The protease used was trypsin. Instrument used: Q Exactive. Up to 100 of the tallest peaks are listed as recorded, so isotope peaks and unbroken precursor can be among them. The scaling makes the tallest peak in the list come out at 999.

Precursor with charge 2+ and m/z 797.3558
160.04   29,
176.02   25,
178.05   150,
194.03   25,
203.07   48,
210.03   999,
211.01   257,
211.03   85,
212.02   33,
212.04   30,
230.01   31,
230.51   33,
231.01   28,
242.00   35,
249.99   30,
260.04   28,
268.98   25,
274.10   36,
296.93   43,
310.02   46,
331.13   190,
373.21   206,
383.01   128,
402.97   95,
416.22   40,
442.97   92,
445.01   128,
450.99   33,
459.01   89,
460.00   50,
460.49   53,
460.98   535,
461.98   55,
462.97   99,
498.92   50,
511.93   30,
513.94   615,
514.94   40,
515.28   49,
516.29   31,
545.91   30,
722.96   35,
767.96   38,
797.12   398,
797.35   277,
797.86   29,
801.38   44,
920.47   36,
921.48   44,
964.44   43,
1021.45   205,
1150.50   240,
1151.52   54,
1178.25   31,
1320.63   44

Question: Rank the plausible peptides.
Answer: SDAGIEGYNQADPEK (very high)

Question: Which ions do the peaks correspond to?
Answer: 203.07 b2, 274.10 b3, 331.13 b4, 373.21 y3, 801.38 y7, 964.44 y8, 1021.45 y9, 1150.50 y10, 1320.63 y12

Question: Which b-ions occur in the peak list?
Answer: b2, b3 and b4.

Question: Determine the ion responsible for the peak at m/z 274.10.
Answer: For m/z 274.10, the assignment is b3: the first 3 residues (SDA), charge 1+.